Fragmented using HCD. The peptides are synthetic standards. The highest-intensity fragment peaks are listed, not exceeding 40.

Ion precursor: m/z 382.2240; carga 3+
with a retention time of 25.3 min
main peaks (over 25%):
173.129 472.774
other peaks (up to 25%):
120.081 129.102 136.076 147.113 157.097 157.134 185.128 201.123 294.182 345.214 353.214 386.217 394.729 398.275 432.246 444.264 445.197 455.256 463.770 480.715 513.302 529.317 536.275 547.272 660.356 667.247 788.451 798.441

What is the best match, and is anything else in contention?
SLGVKIDSPTK
Confidence: very high
Other possibilities: n/a

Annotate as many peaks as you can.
[(129.10, "y1-H2O"), (147.11, "y1"), (157.10, "internal GV"), (173.13, "a2"), (201.12, "b2"), (345.21, "y3"), (353.21, "y10+++"), (386.22, "y7-NH3++"), (394.73, "y7++"), (398.28, "internal LGVK"), (432.25, "y4"), (444.26, "y8++"), (463.77, "y9-H2O++"), (472.77, "y9++"), (529.32, "y10++"), (547.27, "y5"), (660.36, "y6"), (788.45, "y7")]